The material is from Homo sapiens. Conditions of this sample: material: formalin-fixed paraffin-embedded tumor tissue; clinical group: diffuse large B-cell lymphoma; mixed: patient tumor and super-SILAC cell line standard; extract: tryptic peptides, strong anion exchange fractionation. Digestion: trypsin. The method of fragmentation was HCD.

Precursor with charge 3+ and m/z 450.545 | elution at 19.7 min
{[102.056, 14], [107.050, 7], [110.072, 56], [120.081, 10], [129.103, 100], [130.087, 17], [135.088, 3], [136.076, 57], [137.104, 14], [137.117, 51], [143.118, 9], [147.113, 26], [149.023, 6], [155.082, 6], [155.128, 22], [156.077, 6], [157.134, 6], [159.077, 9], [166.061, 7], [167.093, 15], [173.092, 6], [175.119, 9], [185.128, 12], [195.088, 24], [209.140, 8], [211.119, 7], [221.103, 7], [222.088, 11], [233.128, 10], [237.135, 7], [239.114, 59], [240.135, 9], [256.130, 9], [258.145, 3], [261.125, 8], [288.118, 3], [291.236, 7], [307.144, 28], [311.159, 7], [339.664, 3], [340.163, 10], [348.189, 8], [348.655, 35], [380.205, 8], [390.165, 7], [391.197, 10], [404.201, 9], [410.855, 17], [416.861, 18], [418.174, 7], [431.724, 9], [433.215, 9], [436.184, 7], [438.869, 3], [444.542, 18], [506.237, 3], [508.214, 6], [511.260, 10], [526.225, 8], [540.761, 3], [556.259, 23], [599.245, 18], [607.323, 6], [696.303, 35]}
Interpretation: THTGEKPYEC(+57.02)K, 0.85 or anything else, 0.15
Chemical formula: C57H88N16O20S | Calculated mass: 1348.6082 Da | Intensity explained: 63% | Cleavages seen: 9 of 10 | Measured neutral mass: 1348.613 Da | Residues whose order the peaks leave open: G4-E5
Assigned peaks: 102.056 -> immonium E, 110.072 -> immonium H, 129.103 -> y1-H2O, 130.087 -> y1-NH3, 136.076 -> immonium Y, 147.113 -> y1, 159.077 -> internal TG, 211.119 -> a2, 221.103 -> b2-H2O, 233.128 -> internal PY-CO, 239.114 -> b2, 240.135 -> internal EK-H2O, 258.145 -> internal EK, 261.125 -> internal PY, 288.118 -> internal TGE, 307.144 -> y2, 340.163 -> b3, 348.655 -> y5++, 390.165 -> internal PYE, 416.861 -> y10+++, 418.174 -> y3-H2O, 436.184 -> y3, 444.542 -> p-H2O+++, 508.214 -> b5-H2O, 526.225 -> b5, 556.259 -> y9++, 599.245 -> y4, 696.303 -> y5